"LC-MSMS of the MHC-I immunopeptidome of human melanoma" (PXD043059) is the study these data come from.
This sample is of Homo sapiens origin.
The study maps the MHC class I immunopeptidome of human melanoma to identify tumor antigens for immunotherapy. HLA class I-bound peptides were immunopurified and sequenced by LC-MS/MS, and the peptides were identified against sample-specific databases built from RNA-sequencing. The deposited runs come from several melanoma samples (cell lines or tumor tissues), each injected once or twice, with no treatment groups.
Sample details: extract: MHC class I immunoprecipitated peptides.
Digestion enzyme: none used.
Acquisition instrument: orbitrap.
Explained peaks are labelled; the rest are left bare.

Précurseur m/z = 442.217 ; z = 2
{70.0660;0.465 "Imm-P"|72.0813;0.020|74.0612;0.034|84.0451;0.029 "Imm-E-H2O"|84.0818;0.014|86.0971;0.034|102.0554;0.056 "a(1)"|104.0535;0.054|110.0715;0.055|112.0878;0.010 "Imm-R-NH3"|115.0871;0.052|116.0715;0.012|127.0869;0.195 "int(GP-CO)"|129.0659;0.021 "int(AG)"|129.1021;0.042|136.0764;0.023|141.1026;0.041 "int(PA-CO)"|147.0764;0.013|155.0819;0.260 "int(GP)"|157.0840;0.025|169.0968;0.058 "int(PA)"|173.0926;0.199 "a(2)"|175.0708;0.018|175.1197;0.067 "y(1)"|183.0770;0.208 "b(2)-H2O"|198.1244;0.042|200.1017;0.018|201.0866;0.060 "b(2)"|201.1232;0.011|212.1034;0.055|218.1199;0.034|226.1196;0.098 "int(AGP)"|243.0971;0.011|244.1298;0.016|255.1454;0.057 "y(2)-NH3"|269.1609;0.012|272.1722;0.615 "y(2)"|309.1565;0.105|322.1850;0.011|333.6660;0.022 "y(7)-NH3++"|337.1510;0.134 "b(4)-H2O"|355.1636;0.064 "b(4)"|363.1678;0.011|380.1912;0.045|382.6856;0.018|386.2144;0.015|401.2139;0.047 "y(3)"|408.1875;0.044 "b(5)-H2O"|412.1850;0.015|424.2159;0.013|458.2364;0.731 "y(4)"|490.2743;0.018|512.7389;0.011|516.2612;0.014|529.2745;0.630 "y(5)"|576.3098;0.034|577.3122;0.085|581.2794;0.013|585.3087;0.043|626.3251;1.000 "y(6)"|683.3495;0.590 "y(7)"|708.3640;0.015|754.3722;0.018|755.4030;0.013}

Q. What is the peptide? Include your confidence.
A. EAGPAGEPR - 0.99

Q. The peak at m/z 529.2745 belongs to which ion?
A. m/z 529.2745, ion y(5), the last 5 residues (AGEPR), charge 1+.

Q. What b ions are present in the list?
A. b2 and b4.

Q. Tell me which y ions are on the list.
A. y1, y2, y3, y4, y5, y6 and y7.

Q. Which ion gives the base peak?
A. The ion y(6) gives the peak at m/z 626.3251; it corresponds to the last 6 residues (PAGEPR), charge 1+.